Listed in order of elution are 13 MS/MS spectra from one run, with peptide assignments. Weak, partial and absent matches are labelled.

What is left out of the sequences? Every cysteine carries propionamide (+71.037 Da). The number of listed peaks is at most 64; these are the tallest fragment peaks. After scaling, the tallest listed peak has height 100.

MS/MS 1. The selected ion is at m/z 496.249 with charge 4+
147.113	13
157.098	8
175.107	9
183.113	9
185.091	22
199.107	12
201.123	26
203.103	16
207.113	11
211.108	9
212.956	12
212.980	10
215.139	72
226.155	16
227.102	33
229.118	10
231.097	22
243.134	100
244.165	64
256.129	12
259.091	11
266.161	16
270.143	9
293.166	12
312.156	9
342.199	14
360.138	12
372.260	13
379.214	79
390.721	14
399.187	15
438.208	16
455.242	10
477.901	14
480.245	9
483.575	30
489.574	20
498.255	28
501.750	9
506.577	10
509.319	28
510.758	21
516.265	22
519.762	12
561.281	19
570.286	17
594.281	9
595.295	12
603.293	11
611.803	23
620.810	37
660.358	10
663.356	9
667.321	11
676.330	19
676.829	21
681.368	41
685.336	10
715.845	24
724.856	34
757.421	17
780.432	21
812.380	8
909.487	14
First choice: LEVSSPETTEEVGDHKPK, 0.99
Modified residues: none
Assigned peaks: 147.113 is y1+; 157.098 is internal VG; 175.107 is internal TT-CO; 185.091 is internal SP; 199.107 is internal PE-CO; 201.123 is internal EV-CO; 203.103 is internal TT; 211.108 is internal EV-H2O; 215.139 is a2+; 226.155 is y2-H2O+; 227.102 is internal PE; 229.118 is internal EV; 231.097 is internal ET; 243.134 is b2+; 244.165 is y2+; 259.091 is internal EE; 266.161 is internal HK; 342.199 is b3+; 360.138 is internal TEE; 372.260 is y3+; 390.721 is y7++; 438.208 is internal GDHK; 455.242 is y8++; 489.574 is y13+++; 498.255 is b5-H2O+; 509.319 is y4+; 510.758 is y9-H2O++; 516.265 is b5+; 519.762 is y9++; 561.281 is y10-H2O++; 570.286 is y10++; 611.803 is y11-H2O++; 620.810 is y11++; 663.356 is y6-H2O+; 676.330 is y12-H2O++; 676.829 is y12-H2O++ iso1; 681.368 is y6+; 685.336 is y12++; 724.856 is y13-H2O++; 780.432 is y7+; 812.380 is y15-NH3++

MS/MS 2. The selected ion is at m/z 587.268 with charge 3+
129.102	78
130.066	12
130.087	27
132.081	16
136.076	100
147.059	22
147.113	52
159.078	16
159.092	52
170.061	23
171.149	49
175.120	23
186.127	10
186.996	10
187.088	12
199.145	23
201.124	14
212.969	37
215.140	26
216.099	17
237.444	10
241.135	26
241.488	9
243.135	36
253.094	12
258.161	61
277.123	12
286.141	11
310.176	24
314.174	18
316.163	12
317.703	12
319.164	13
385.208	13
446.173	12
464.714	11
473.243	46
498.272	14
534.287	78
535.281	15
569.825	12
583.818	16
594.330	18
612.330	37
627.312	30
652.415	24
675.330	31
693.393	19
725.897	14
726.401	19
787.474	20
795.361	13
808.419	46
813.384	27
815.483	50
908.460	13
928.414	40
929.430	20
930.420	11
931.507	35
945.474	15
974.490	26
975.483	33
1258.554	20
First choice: WVSQCGVDWEDHVK via the M+1 peak, 0.90
Modified residues: only the fixed ones
Assigned peaks: 129.102 is y1-H2O+; 130.087 is y1-NH3+; 147.113 is y1+; 159.092 is imm W; 258.161 is a2+; 446.173 is internal CGVD; 464.714 is y7++; 498.272 is y4+; 627.312 is y5+; 813.384 is y6+; 928.414 is y7+; 1258.554 is y10+

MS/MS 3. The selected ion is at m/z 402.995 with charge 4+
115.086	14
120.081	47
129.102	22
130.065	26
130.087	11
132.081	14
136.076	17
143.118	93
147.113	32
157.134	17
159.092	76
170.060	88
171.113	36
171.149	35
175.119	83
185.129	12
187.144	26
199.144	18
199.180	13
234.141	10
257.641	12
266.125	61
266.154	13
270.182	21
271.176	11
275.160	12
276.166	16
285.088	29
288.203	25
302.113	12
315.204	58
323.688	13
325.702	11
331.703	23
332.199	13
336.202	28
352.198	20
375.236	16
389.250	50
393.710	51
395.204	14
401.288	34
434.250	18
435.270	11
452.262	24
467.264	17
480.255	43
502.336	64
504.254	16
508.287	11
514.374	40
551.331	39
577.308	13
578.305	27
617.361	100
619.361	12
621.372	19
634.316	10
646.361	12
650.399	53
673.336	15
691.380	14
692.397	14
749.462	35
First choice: TLHQPLGIVVVHPAK, 0.99
Modified residues: none
Assigned peaks: 129.102 is y1-H2O+; 130.087 is y1-NH3+; 147.113 is y1+; 187.144 is a2+; 270.182 is internal GIV; 276.166 is y5++; 315.204 is y3+; 325.702 is y6++; 336.202 is internal VVH; 352.198 is b3+; 375.236 is y7++; 434.250 is y4-H2O+; 435.270 is internal VVVH; 452.262 is y4+; 480.255 is b4+; 551.331 is y5+; 577.308 is b5+; 650.399 is y6+; 749.462 is y7+

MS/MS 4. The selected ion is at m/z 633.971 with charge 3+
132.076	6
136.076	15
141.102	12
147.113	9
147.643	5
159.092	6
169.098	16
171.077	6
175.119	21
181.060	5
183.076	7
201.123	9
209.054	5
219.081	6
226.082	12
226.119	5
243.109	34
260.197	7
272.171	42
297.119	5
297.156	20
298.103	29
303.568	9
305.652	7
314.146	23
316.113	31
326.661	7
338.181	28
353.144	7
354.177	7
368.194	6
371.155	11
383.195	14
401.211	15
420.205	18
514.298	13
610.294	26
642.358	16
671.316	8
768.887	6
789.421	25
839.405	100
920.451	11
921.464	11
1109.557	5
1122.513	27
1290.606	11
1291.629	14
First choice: NQAPAQPASDMFQLEPR, 0.99
Modified residues: none
Assigned peaks: 175.119 is y1+; 226.082 is b2-NH3+; 243.109 is b2+; 272.171 is y2+; 297.119 is b3-NH3+; 297.156 is internal QAP; 314.146 is b3+; 368.194 is internal QAPA; 371.155 is internal PASD; 401.211 is y3+; 514.298 is y4+; 610.294 is b6+; 642.358 is y5+; 789.421 is y6+; 920.451 is y7+; 1122.513 is y9+; 1290.606 is y11+

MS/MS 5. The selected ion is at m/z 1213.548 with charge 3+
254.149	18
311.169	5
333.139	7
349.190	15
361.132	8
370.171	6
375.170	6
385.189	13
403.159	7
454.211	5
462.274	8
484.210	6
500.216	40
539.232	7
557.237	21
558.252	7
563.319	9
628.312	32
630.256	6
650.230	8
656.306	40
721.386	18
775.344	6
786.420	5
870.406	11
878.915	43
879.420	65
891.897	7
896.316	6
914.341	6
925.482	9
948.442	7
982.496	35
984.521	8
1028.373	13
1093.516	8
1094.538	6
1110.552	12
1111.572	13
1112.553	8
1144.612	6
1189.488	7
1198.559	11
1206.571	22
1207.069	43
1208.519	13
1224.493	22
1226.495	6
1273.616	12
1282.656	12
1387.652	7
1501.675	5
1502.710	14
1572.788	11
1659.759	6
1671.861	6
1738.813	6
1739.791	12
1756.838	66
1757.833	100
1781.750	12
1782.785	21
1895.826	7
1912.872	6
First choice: CWSSDTYNPVPGVMDGVPSANNYQGGFGTTLMAK via the M+3 peak, 0.90
Modified residues: only the fixed ones
Assigned peaks: 254.149 is internal VPG; 311.169 is internal NPV; 333.139 is a2+; 349.190 is y3+; 361.132 is b2+; 370.171 is internal PSAN; 385.189 is internal PGVM; 462.274 is y4+; 484.210 is internal PSANN; 500.216 is internal PGVMD; 557.237 is internal PGVMDG; 563.319 is y5+; 628.312 is y12-H2O++; 650.230 is b5+; 721.386 is y7+; 870.406 is y17-NH3++; 878.915 is y17++; 879.420 is y17++ iso1; 896.316 is b7-H2O+; 914.341 is b7+; 925.482 is y9+; 948.442 is y19-NH3++; 982.496 is y10+; 1028.373 is b8+; 1093.516 is y11-NH3+; 1110.552 is y11+; 1206.571 is y24++; 1207.069 is y24++ iso1; 1224.493 is b10+; 1273.616 is y12+; 1387.652 is y13+; 1659.759 is y16+; 1738.813 is y17-H2O+; 1739.791 is y17-NH3+; 1756.838 is y17+; 1757.833 is y17+ iso1

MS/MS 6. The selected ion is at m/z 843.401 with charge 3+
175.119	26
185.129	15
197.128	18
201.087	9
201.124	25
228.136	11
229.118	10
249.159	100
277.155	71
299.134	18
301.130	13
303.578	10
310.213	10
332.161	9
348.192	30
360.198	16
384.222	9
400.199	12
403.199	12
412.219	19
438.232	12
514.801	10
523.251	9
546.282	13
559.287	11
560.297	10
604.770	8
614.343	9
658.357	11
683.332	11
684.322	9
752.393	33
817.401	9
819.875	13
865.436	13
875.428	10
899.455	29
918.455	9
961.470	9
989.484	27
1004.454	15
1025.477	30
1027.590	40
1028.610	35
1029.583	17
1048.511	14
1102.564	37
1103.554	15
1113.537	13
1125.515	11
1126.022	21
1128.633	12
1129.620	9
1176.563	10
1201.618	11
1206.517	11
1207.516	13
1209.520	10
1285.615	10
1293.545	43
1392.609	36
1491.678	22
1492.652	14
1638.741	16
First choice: YLAEPSNLFVVSSDFCHWGQR via the M+2 peak, 0.98
Modified residues: only the fixed ones
Assigned peaks: 175.119 is y1+; 185.129 is internal LA; 201.087 is internal AE; 228.136 is internal NL; 249.159 is a2+; 277.155 is b2+; 299.134 is internal PSN; 348.192 is b3+; 360.198 is y3+; 412.219 is internal PSNL; 546.282 is y4+; 559.287 is internal PSNLF; 658.357 is internal PSNLFV; 683.332 is y5+; 819.875 is y13++; 1004.454 is y7+; 1025.477 is y17++; 1125.515 is y19++; 1126.022 is y19++ iso1; 1206.517 is y9+; 1207.516 is y9+ iso1; 1293.545 is y10+; 1392.609 is y11+; 1491.678 is y12+; 1638.741 is y13+

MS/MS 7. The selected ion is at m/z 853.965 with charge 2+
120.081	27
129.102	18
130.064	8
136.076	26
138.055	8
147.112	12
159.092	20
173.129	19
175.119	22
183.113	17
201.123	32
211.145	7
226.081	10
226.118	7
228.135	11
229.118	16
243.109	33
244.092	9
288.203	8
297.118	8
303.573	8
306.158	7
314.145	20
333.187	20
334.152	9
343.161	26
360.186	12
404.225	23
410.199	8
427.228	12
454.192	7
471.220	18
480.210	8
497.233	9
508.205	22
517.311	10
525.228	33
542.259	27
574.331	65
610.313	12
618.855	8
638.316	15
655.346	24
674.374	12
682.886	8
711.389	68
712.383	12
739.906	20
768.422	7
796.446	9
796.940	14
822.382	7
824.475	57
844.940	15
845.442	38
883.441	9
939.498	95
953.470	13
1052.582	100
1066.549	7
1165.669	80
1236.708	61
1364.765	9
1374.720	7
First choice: N(deam)LNQALLDLHGLASAR, 0.95
Modified residues: deamidation on N1
Assigned peaks: 175.119 is y1+; 201.123 is a2+; 228.135 is internal LN; 229.118 is b2+; 243.109 is internal NQ; 314.145 is internal NQA; 333.187 is y3+; 343.161 is b3+; 404.225 is y4+; 427.228 is internal LNQA; 454.192 is b4-NH3+; 471.220 is b4+; 517.311 is y5+; 525.228 is b5-NH3+; 542.259 is b5+; 574.331 is y6+; 618.855 is y12++; 638.316 is b6-NH3+; 655.346 is b6+; 674.374 is y13-NH3++; 682.886 is y13++; 711.389 is y7+; 739.906 is y14++; 768.422 is b7+; 796.446 is y15++; 824.475 is y8+; 845.442 is precursor-NH3++; 883.441 is b8+; 939.498 is y9+; 1052.582 is y10+; 1165.669 is y11+; 1236.708 is y12+; 1364.765 is y13+

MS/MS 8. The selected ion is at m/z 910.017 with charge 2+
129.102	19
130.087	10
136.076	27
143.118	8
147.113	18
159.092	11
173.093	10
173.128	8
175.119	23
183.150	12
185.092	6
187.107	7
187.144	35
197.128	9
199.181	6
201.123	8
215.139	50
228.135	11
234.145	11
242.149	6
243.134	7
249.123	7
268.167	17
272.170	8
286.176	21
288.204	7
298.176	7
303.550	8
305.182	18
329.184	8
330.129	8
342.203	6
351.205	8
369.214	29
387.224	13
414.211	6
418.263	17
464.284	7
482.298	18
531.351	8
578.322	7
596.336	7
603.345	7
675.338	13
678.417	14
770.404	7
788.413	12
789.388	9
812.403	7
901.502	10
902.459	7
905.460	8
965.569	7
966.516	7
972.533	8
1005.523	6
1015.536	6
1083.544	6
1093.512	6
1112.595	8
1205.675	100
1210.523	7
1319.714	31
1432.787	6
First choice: TLATLNPE(me)SSLFIIASK, 0.85
Modified residues: methylation on E8
Assigned peaks: 129.102 is y1-H2O+; 130.087 is y1-NH3+; 147.113 is y1+; 173.093 is internal AT; 173.128 is internal SL-CO; 187.144 is a2+; 197.128 is b2-H2O+; 201.123 is internal SL; 215.139 is b2+; 228.135 is internal LN; 234.145 is y2+; 268.167 is b3-H2O+; 286.176 is b3+; 305.182 is y3+; 329.184 is internal TLN; 369.214 is b4-H2O+; 387.224 is b4+; 418.263 is y4+; 482.298 is b5-H2O+; 531.351 is y5+; 596.336 is b6-H2O+; 603.345 is y11++; 675.338 is internal PE(me)SSLF; 678.417 is y6+; 901.502 is precursor-NH3++; 965.569 is y9+; 1205.675 is y11+; 1319.714 is y12+; 1432.787 is y13+

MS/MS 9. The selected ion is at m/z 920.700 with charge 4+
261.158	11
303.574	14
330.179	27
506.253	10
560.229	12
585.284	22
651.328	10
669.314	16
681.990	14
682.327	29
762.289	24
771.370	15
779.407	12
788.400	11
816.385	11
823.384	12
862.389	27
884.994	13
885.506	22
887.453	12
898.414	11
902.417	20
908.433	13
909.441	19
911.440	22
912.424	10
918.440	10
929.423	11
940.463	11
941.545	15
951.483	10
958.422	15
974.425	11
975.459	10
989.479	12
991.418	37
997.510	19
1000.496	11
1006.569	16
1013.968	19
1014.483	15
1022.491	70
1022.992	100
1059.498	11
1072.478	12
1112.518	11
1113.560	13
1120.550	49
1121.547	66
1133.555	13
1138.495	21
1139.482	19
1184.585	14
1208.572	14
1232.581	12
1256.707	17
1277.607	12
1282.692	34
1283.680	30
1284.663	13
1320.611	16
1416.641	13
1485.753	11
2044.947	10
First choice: IFEEDEVEFISVPVPEFADSDPANIVHDFNKK via the M+3 peak, 0.90
Modified residues: none
Assigned peaks: 261.158 is b2+; 681.990 is y18+++; 682.327 is y18+++ iso1; 771.370 is y6-NH3+; 788.400 is y6+; 862.389 is b7+; 909.441 is y16++; 991.418 is b8+; 1013.968 is y18-NH3++; 1022.491 is y18++; 1022.992 is y18++ iso1; 1120.550 is y20++; 1138.495 is b9+; 1282.692 is y11+; 1320.611 is b11-H2O+

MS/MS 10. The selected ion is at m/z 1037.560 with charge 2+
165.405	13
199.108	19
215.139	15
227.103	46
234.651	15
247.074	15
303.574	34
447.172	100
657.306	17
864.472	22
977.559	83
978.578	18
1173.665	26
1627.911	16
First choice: AVVHGIVMGIPVPFPIPESD, 0.90
Modified residues: none
Assigned peaks: 199.108 is internal PE-CO; 227.103 is internal PE; 447.172 is y4+; 657.306 is y6+; 864.472 is b9+; 977.559 is b10+; 1173.665 is b12+; 1627.911 is b16+

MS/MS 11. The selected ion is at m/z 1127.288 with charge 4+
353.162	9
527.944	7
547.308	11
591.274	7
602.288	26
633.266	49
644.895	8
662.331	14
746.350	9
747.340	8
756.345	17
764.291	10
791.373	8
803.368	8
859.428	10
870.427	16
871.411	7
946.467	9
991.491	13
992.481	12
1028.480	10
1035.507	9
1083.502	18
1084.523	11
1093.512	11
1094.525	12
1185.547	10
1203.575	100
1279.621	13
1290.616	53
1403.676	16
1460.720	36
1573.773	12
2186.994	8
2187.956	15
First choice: YICPHAPVMPVTLN(deam)MNMAMPSWFDIIGLSPDSLEDETGIK via the M+1 peak, 0.55; alternatively YICPHAPVMPVTLNMN(deam)MAMPSWFDIIGLSPDSLEDETGIK via the M+1 peak, 0.25; alternatively YICPHAPVMPVTLNMNMAMPSWFDIIGLSPDSLEDETGIK via the M+2 peak, 0.10
Assigned peaks (best match): 547.308 is y5+; 602.288 is y11++; 633.266 is internal PSWFD; 662.331 is y6+; 746.350 is internal PSWFDI; 756.345 is b6+; 791.373 is y7+; 870.427 is b15++; 991.491 is y9+; 1028.480 is b18++; 1083.502 is b9+; 1185.547 is y11-H2O+; 1203.575 is y11+; 1279.621 is b11+; 1290.616 is y12+; 1403.676 is y13+; 1460.720 is y14+; 1573.773 is y15+; 2186.994 is b19+

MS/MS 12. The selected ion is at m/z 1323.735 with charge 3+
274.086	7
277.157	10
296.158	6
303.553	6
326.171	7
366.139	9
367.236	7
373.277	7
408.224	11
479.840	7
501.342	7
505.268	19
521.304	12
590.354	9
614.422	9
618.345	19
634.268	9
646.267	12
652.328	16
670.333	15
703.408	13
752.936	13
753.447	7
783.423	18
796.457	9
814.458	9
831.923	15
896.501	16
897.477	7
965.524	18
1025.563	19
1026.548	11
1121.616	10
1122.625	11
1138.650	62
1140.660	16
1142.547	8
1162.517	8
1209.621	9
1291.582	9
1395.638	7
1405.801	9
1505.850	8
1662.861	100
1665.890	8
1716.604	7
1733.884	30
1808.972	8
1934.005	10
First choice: YLLDLPNPVIPVAVSSELISLAPEVQSSEEYIQLLK via the M+2 peak, 0.90
Modified residues: none
Assigned peaks: 277.157 is b2+; 326.171 is internal DLP; 373.277 is y3+; 408.224 is internal PNPV; 501.342 is y4+; 505.268 is b4+; 521.304 is internal PNPVI; 590.354 is a5+; 614.422 is y5+; 618.345 is b5+; 831.923 is y14++; 1025.563 is b9+; 1121.616 is b10-NH3+; 1122.625 is y9+; 1138.650 is b10+; 1209.621 is y10+; 1405.801 is b13+; 1662.861 is y14+; 1733.884 is y15+; 1934.005 is y17+

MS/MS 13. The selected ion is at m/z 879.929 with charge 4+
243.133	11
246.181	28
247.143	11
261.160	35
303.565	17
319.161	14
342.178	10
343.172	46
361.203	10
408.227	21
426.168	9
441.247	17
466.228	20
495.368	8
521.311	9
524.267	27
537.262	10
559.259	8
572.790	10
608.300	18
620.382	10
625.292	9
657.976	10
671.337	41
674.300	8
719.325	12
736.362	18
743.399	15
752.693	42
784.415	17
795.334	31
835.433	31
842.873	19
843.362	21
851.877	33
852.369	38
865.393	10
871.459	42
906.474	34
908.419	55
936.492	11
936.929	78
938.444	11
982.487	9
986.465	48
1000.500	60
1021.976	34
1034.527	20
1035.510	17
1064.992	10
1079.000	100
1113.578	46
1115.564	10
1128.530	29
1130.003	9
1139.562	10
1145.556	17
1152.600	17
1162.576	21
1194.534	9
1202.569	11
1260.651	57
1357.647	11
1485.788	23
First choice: RADPFYDEQENHSLIGVANVFLESLFYDVK via the M+1 peak, 0.95
Modified residues: none
Assigned peaks: 243.133 is internal LE; 246.181 is y2+; 247.143 is internal VF; 261.160 is internal FL; 342.178 is internal GVAN; 343.172 is b3+; 361.203 is y3+; 426.168 is internal FYD; 524.267 is y4+; 657.976 is b17+++; 671.337 is y5+; 752.693 is b20+++; 784.415 is y6+; 795.334 is b13++; 842.873 is b14-H2O++; 843.362 is b14-NH3++; 851.877 is b14++; 865.393 is b7+; 871.459 is y7+; 908.419 is b15++; 936.929 is b16++; 982.487 is y8-H2O+; 986.465 is b17++; 1000.500 is y8+; 1021.976 is b18++; 1079.000 is b19++; 1113.578 is y9+; 1128.530 is b20++; 1260.651 is y10+; 1357.647 is b24-H2O++

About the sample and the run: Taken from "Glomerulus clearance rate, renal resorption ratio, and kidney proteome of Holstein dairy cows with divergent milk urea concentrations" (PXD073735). Sample: Bos taurus. The sample: strain: German Holstein; material: kidney cortex and medulla; medium: total mixed ration, 15% crude protein. The proteins had been digested by trypsin. The mass spectrometer used for acquisition was Q Exactive HF.